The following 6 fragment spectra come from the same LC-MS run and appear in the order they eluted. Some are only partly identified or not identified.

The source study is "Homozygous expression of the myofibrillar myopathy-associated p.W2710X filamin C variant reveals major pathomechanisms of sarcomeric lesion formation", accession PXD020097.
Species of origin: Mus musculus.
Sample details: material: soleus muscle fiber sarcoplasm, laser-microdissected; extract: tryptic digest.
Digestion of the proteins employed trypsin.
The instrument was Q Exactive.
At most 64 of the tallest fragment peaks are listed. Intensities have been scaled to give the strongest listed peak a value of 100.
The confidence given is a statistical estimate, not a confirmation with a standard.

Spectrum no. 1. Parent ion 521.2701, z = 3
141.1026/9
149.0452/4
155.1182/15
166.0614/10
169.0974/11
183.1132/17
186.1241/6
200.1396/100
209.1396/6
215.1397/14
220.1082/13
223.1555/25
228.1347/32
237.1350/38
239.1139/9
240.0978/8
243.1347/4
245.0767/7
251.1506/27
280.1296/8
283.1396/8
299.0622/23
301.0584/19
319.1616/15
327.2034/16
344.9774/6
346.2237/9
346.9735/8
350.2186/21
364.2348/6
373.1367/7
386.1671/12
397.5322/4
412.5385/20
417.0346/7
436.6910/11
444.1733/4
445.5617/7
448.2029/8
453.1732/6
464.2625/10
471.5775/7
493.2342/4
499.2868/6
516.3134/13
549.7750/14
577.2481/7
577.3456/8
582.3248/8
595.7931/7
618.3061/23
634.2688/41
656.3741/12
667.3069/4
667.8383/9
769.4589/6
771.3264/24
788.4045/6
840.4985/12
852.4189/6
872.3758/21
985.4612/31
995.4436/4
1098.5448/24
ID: NLVHIITHGEEK[Carbamidomethyl]D
How sure: uncertain, 45%
Close rivals: NLVHIITHGEEKD[Carbamidomethyl] (outside chance, 30%)
Positional isomers that this scan does not fully resolve.
Assigned peaks for the leading candidate:
141.1026/9 n/a
149.0452/4 n/a
155.1182/15 n/a
166.0614/10 n/a
169.0974/11 n/a
183.1132/17 n/a
186.1241/6 n/a
200.1396/100 a2
209.1396/6 int(VH-CO)
215.1397/14 int(IT)
220.1082/13 n/a
223.1555/25 int(HI-CO)
228.1347/32 b2
237.1350/38 int(VH)
239.1139/9 int(TH)
240.0978/8 n/a
243.1347/4 n/a
245.0767/7 n/a
251.1506/27 int(HI)
280.1296/8 n/a
283.1396/8 n/a
299.0622/23 n/a
301.0584/19 n/a
319.1616/15 y2
327.2034/16 b3
344.9774/6 n/a
346.2237/9 n/a
346.9735/8 n/a
350.2186/21 int(LVH)
364.2348/6 int(HII)
373.1367/7 n/a
386.1671/12 y6(2+)
397.5322/4 n/a
412.5385/20 y10(3+)
417.0346/7 n/a
436.6910/11 y7(2+)
444.1733/4 n/a
445.5617/7 y11(3+)
448.2029/8 y3
453.1732/6 int(HGEE)
464.2625/10 b4
471.5775/7 n/a
493.2342/4 y8(2+)
499.2868/6 n/a
516.3134/13 n/a
549.7750/14 y9(2+)
577.2481/7 y4
577.3456/8 b5
582.3248/8 n/a
595.7931/7 n/a
618.3061/23 y10(2+)
634.2688/41 y5
656.3741/12 n/a
667.3069/4 n/a
667.8383/9 y11(2+)
769.4589/6 n/a
771.3264/24 y6
788.4045/6 n/a
840.4985/12 n/a
852.4189/6 n/a
872.3758/21 y7
985.4612/31 y8
995.4436/4 n/a
1098.5448/24 y9

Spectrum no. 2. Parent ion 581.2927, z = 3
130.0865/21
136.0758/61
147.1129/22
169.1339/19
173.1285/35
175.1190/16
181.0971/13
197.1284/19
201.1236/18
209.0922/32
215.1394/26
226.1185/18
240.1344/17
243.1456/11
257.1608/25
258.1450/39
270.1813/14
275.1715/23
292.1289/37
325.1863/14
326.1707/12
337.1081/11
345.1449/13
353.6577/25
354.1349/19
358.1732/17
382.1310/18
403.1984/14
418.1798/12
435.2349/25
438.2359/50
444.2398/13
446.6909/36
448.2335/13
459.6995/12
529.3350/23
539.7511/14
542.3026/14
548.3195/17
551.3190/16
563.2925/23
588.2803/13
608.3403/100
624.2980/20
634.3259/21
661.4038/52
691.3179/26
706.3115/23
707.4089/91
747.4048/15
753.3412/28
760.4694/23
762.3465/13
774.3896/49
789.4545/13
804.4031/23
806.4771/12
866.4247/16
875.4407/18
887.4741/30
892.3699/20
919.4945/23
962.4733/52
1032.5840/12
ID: NKDPLNETVVGLYQK plus an aluminium ion in place of three protons (+23.958 Da), site not determined
How sure: probable, 90%
Assigned peaks:
130.0865/21 y1-NH3
136.0758/61 imm(Y)
147.1129/22 y1
169.1339/19 n/a
173.1285/35 n/a
175.1190/16 n/a
181.0971/13 n/a
197.1284/19 n/a
201.1236/18 n/a
209.0922/32 n/a
215.1394/26 n/a
226.1185/18 b2-NH3
240.1344/17 n/a
243.1456/11 b2
257.1608/25 y2-H2O
258.1450/39 y2-NH3
270.1813/14 int(VGL)
275.1715/23 y2
292.1289/37 n/a
325.1863/14 int(PLN)
326.1707/12 n/a
337.1081/11 n/a
345.1449/13 b6-NH3(2+)
353.6577/25 b6(2+)
354.1349/19 a3
358.1732/17 n/a
382.1310/18 b3
403.1984/14 n/a
418.1798/12 b7(2+)
435.2349/25 n/a
438.2359/50 y3
444.2398/13 n/a
446.6909/36 n/a
448.2335/13 n/a
459.6995/12 b8-H2O(2+)
529.3350/23 n/a
539.7511/14 n/a
542.3026/14 n/a
548.3195/17 n/a
551.3190/16 y4
563.2925/23 n/a
588.2803/13 n/a
608.3403/100 y5
624.2980/20 n/a
634.3259/21 n/a
661.4038/52 n/a
691.3179/26 n/a
706.3115/23 b6
707.4089/91 y6
747.4048/15 n/a
753.3412/28 n/a
760.4694/23 n/a
762.3465/13 n/a
774.3896/49 n/a
789.4545/13 y7-NH3
804.4031/23 n/a
806.4771/12 y7
866.4247/16 n/a
875.4407/18 n/a
887.4741/30 n/a
892.3699/20 n/a
919.4945/23 n/a
962.4733/52 n/a
1032.5840/12 n/a

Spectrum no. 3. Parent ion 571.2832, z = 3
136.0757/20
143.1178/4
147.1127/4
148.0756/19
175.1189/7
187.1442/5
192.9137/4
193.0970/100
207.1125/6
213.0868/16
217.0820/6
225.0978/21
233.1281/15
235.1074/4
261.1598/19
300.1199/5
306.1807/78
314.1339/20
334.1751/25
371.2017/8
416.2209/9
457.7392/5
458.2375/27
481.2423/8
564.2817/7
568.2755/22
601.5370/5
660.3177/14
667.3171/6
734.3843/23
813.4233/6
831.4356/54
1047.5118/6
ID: [Carbamidomethyl]-YIFSPDTPYISHSK
How sure: favoured, 75%
Assigned peaks:
136.0757/20 imm(Y)
143.1178/4 n/a
147.1127/4 y1
148.0756/19 n/a
175.1189/7 n/a
187.1442/5 n/a
192.9137/4 n/a
193.0970/100 a1
207.1125/6 int(FS-CO)
213.0868/16 int(PD)
217.0820/6 int(DT)
225.0978/21 int(SH)
233.1281/15 n/a
235.1074/4 int(FS)
261.1598/19 int(IF)
300.1199/5 int(SPD)
306.1807/78 a2
314.1339/20 int(PDT)
334.1751/25 b2
371.2017/8 y3
416.2209/9 y7(2+)
457.7392/5 y8-H2O(2+)
458.2375/27 y4
481.2423/8 b3
564.2817/7 n/a
568.2755/22 b4
601.5370/5 n/a
660.3177/14 n/a
667.3171/6 n/a
734.3843/23 y6
813.4233/6 y7-H2O
831.4356/54 y7
1047.5118/6 y9

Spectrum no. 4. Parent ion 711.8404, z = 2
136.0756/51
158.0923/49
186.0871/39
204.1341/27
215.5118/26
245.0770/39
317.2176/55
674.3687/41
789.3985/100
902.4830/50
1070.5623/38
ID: unknown

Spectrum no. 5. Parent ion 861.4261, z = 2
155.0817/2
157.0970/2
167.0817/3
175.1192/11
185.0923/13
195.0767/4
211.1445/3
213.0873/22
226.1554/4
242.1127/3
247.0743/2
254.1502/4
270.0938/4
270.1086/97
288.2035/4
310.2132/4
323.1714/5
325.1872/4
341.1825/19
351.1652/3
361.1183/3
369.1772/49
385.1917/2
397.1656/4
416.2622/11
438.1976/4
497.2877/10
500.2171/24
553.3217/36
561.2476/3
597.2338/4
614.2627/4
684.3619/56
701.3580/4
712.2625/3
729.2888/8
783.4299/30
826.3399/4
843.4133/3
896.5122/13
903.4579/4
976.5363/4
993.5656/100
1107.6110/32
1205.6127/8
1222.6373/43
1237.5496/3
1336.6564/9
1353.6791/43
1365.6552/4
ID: [Formyl]-SPGVMDNPLVMHQLR
How sure: probable, 90%
Error: -0.7 ppm
Protein match: Myosin-7 (Myh7, Q91Z83)
Location: 680-694
Assigned peaks:
155.0817/2 int(PG)
157.0970/2 int(GV)
167.0817/3 n/a
175.1192/11 y1
185.0923/13 a2
195.0767/4 b2-H2O
211.1445/3 int(PL)
213.0873/22 b2
226.1554/4 n/a
242.1127/3 a3
247.0743/2 int(MD)
254.1502/4 int(PGV)
270.0938/4 n/a
270.1086/97 b3
288.2035/4 y2
310.2132/4 int(PLV)
323.1714/5 n/a
325.1872/4 int(NPL)
341.1825/19 a4
351.1652/3 b4-H2O
361.1183/3 int(MDN)
369.1772/49 b4
385.1917/2 int(PGVM)
397.1656/4 int(MHQ)
416.2622/11 y3
438.1976/4 n/a
497.2877/10 y8(2+)
500.2171/24 b5
553.3217/36 y4
561.2476/3 n/a
597.2338/4 b6-H2O
614.2627/4 int(PGVMDN)
684.3619/56 y5
701.3580/4 n/a
712.2625/3 b7-NH3
729.2888/8 b7
783.4299/30 y6
826.3399/4 b8
843.4133/3 n/a
896.5122/13 y7
903.4579/4 n/a
976.5363/4 y8-NH3
993.5656/100 y8
1107.6110/32 y9
1205.6127/8 y10-NH3
1222.6373/43 y10
1237.5496/3 n/a
1336.6564/9 y11-NH3
1353.6791/43 y11
1365.6552/4 n/a

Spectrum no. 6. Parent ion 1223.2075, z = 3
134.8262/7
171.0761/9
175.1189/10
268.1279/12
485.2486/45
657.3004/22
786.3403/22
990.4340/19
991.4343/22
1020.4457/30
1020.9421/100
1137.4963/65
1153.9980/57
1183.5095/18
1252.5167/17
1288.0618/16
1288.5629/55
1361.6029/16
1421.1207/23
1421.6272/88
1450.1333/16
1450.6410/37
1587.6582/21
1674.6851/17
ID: GSQGSQGPAGPP[Oxidation]GPP[Oxidation]GPP[Oxidation]GPP[Oxidation]GVSGGGYDFGFEGDFYR
How sure: outside chance, 25%
Assigned peaks:
134.8262/7 n/a
171.0761/9 int(P[Oxidation]G)
175.1189/10 y1
268.1279/12 int(GPP[Oxidation])
485.2486/45 y3
657.3004/22 y5
786.3403/22 y6
990.4340/19 y8
991.4343/22 y8 13C
1020.4457/30 y19(2+)
1020.9421/100 n/a
1137.4963/65 y9
1153.9980/57 y22(2+)
1183.5095/18 n/a
1252.5167/17 y10
1288.0618/16 n/a
1288.5629/55 n/a
1361.6029/16 b16
1421.1207/23 y28(2+)
1421.6272/88 n/a
1450.1333/16 n/a
1450.6410/37 n/a
1587.6582/21 n/a
1674.6851/17 n/a